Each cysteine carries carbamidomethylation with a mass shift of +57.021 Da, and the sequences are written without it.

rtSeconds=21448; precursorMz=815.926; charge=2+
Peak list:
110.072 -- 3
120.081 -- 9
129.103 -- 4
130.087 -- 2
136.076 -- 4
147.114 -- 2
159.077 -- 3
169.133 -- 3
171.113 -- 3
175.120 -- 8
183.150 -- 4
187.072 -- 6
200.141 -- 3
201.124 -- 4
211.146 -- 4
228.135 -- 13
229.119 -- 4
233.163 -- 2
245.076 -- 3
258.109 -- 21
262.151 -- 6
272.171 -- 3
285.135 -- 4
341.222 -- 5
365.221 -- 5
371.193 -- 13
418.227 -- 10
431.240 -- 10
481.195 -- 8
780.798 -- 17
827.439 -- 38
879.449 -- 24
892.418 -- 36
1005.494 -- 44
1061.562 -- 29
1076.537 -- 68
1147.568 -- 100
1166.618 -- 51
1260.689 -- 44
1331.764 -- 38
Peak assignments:
y1 +K	147.114
y3 +HF	431.240
y7	892.418
y8 +L	1005.494
y9 +A	1076.537
y10 +A	1147.568
b2 +DA	187.072
b3 +A	258.109
b4 +L	371.193
y1-H2O	129.103
y1-NH3	130.087
a2	159.077
GL internal	171.113
HF internal	285.135
Imm-H	110.072
Imm-F	120.081
First choice: DAALLAALCGLMHFK
Match probability: 99%
Monoisotopic mass: 1629.8371 Da | Explained intensity: 50% | Observed mass: 1629.837 Da | Order taken from the database: D1-A2, C9-M12, H13-F14

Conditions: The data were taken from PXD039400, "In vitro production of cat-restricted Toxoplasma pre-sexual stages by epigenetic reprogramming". The study covers Homo sapiens and Toxoplasma gondii RH. The digestion used trypsin. MS/MS acquired on Q Exactive HF.